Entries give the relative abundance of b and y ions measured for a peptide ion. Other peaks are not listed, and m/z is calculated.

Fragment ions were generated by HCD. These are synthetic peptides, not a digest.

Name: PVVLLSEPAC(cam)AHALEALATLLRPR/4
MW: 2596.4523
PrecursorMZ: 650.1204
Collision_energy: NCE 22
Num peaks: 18
197.128 55 b2
296.197 50 b3
409.281 33 b4
522.365 32 b5
609.397 9 b6
620.681 54 y17+++
637.832 4 b12++
662.409 4 y12++
663.695 16 y18+++
692.705 100 y19+++
730.400 86 y20+++
738.440 8 b7
768.095 67 y21+++
801.118 84 y22+++
834.140 8 y23+++
846.472 4 y15++
930.517 26 y17++
1038.555 14 y19++

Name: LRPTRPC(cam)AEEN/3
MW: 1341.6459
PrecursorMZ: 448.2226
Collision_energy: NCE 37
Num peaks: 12
133.061 100 y1
270.192 47 b2
312.701 16 b5++
361.227 9 b6++
441.242 37 b7++
476.761 27 b8++
541.282 87 b9++
605.803 19 b10++
624.394 4 b5
721.447 2 b6
881.477 2 b7
1081.557 2 b9

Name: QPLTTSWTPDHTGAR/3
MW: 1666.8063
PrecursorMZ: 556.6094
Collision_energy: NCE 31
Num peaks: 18
175.119 6 y1
271.146 13 y5++
303.178 6 y3
377.186 51 y7++
404.225 16 y4
427.709 26 y8++
520.749 7 y9++
541.284 26 y5
564.265 19 y10++
614.789 22 y11++
656.311 14 y6
665.313 15 y12++
721.855 6 y13++
753.364 100 y7
854.411 20 y8
1040.491 9 y9
1127.523 4 y10
1127.537 4 b10

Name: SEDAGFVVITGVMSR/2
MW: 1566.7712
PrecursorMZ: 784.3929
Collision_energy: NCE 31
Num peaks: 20
175.119 6 y1
217.082 17 b2
262.151 4 y2
332.109 31 b3
393.191 8 y3
403.146 3 b4
460.167 7 b5
492.260 3 y4
549.281 22 y5
607.236 10 b6
650.329 39 y6
706.304 6 b7
763.413 59 y7
805.373 3 b8
862.482 100 y8
961.550 79 y9
1108.618 22 y10
1165.640 44 y11
1236.677 11 y12
1351.704 12 y13